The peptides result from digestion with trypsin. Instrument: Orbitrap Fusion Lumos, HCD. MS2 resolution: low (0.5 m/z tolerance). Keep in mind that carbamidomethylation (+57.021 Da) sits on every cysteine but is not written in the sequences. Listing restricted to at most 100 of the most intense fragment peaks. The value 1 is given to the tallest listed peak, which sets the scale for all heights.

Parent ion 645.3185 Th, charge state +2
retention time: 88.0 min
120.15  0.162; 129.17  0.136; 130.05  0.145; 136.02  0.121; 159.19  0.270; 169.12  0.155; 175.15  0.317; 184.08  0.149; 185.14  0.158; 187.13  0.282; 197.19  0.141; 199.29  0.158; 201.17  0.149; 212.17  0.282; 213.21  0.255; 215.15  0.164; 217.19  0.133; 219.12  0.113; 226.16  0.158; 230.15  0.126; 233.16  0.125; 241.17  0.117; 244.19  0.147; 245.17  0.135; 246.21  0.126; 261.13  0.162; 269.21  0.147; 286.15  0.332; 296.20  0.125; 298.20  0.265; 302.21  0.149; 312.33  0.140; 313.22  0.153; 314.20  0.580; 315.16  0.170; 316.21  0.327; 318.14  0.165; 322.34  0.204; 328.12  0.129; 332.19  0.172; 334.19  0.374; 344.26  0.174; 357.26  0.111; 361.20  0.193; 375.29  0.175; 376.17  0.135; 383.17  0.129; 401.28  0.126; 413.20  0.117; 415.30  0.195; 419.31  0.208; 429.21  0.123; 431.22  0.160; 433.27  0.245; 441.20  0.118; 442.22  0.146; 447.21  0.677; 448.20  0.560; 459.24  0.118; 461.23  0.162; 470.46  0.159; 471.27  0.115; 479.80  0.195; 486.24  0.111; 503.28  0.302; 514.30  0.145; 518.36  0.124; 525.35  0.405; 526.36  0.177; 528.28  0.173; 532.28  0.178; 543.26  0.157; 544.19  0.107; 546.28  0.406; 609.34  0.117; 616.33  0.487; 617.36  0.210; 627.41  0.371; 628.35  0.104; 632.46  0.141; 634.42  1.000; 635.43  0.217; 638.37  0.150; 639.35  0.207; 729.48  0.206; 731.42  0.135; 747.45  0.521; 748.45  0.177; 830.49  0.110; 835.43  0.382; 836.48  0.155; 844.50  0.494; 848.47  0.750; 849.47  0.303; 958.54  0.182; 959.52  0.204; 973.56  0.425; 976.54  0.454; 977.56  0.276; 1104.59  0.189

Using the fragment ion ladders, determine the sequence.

Charge 2+ and m/z 645.3185 put the neutral mass of the precursor at 1288.622 Da.

y ions read from the C-terminal end; the starting point is water plus a proton (19.018):
y1 175.15: +156.13 = R
y(n) 361.20: +186.05 = possibly W, or A + D, or E + G, or S + V (order not shown)
y(n) 634.42: +273.22 = possibly C(+57.02) + L/I, or S + W (order not shown)
y(n) 747.45: +113.03 = L/I
y(n) 848.47: +101.02 = T
y(n) 976.54: +128.07 = K/Q
Intact peptide (MH+) less the final y ion: 313.09 = unidentified residues

b ladder, starting at 1.007 for a proton, read from the N-terminus:
b(n) 215.15: +214.14 = possibly D + V, or L/I + T (order not shown)
b(n) 314.20: +99.05 = V
b(n) 442.22: +128.02 = K/Q
b(n) 543.26: +101.04 = T

That gives [214.14]V(K/Q)TL[273.22][186.05]R; these steps do not settle the rest. Any L could be I.

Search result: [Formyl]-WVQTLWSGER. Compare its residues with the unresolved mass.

Gap 214.14 -> [Formyl]-W (214.074)
Gap 273.22 -> WS (273.111)
Gap 186.05 -> GE (186.064)
The peptide's calculated mass is 1288.620 Da.

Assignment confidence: 90%
Peak labels:
mz,ion
175.15,y1
361.20,y3
634.42,y5
747.45,y6
848.47,y7
976.54,y8
215.15,b1
314.20,b2
442.22,b3
543.26,b4
431.22,y4-17
830.49,y7-18
959.52,y8-17
296.20,b2-18
525.35,b4-18
638.37,b5-18
639.35,b5-17
187.13,a1
286.15,a2
958.54,y8-18 or a8
159.19,imm W
635.43,y5 13C
748.45,y6 13C
849.47,y7 13C
977.56,y8 13C